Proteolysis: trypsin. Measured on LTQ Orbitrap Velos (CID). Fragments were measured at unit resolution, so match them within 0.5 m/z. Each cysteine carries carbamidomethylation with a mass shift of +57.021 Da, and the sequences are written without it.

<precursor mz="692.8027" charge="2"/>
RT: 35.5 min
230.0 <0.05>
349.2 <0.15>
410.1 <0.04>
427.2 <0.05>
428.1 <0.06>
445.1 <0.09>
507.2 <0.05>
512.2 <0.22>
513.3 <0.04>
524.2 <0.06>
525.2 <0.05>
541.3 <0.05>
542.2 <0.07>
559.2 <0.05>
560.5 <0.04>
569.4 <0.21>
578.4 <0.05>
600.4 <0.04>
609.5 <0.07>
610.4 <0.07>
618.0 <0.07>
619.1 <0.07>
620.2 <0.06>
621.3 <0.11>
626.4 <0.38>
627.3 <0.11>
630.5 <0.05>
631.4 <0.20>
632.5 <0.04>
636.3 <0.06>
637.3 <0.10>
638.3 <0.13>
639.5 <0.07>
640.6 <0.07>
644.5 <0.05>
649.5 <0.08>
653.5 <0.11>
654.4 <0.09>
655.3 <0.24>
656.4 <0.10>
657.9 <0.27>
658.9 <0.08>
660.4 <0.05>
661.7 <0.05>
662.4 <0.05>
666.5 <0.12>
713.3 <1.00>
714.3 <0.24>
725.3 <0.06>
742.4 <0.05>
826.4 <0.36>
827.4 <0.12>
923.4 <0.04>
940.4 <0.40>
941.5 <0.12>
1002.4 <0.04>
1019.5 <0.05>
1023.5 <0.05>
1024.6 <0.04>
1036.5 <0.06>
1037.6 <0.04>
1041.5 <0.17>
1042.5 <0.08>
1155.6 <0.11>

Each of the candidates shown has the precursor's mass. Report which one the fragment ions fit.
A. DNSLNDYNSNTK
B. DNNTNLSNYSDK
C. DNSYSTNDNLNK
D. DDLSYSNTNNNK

B, DNNTNLSNYSDK. b and y ions matched to peaks: 5 for A, 13 for B, 4 for C and 1 for D.

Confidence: 99%
Fragment ions: 230.0 is b2, 349.2 is y3, 427.2 is b4-H2O, 428.1 is b4-NH3, 445.1 is b4, 512.2 is y4, 513.3 is y4 13C, 541.3 is b5-H2O, 542.2 is b5-NH3, 559.2 is b5, 569.4 is y10-H2O 2+, 578.4 is y10 2+, 626.4 is y5, 627.3 is y5 13C, 655.3 is b6-NH3, 656.4 is b6-NH3 13C, 713.3 is y6, 714.3 is y6 13C, 742.4 is b7-NH3, 826.4 is y7, 827.4 is y7 13C, 923.4 is y8-NH3, 940.4 is y8, 941.5 is y8 13C, 1019.5 is b9-NH3, 1023.5 is y9-H2O, 1036.5 is b9, 1037.6 is b9 13C, 1041.5 is y9, 1042.5 is y9 13C, 1155.6 is y10